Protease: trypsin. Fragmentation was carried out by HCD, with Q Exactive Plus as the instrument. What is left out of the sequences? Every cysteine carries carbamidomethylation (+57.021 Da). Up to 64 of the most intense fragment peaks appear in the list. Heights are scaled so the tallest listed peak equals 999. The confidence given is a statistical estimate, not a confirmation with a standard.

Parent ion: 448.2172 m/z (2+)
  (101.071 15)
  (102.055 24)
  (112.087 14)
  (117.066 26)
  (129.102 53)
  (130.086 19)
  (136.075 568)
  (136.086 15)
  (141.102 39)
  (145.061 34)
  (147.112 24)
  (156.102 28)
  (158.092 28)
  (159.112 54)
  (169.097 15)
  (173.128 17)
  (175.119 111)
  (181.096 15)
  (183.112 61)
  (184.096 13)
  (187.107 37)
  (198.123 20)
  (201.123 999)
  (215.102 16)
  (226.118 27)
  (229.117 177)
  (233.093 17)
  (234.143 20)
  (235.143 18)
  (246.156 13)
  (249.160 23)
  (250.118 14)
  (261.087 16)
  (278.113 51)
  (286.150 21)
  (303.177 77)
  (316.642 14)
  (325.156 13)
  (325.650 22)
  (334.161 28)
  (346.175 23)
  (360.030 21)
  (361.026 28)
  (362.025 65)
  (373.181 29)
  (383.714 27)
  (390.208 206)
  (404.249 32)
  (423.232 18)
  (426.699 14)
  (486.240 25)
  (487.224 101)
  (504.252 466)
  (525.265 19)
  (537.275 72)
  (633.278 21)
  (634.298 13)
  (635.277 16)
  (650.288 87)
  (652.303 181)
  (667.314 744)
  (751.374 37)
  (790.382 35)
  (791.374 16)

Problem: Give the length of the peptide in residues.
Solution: Number of residues: 8.

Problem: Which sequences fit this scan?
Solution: DLYNSGAR (99%)

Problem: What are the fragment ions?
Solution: Imm-R-NH3 at 112.087, int SG-CO at 117.066, Imm-Y at 136.075, int SG at 145.061, y1-NH3 at 158.092, y1 at 175.119, a2 at 201.123, b2 at 229.117, y2 at 246.156, int YN-CO at 250.118, int YN at 278.113, y3-NH3 at 286.150, y3 at 303.177, y6-H2O^2 at 325.156, y6-NH3^2 at 325.650, y6^2 at 334.161, y4-NH3 at 373.181, y4 at 390.208, y5-H2O at 486.240, y5-NH3 at 487.224, y5 at 504.252, y6 at 667.314

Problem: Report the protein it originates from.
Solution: SGNH hydrolase-type esterase domain-containing protein (AXG93_1163s1030, A0A176VW76), residues 212 to 219; the same sequence is also encoded elsewhere (other genes: 1).

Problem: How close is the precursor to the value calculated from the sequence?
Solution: The calculated value is m/z 448.2170, and the resulting error is +0.3 ppm.

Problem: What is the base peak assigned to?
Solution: m/z: 201.123 | Ion: a2 | Description: the first 2 residues (DL), charge 1+, minus CO

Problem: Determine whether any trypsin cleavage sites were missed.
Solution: None.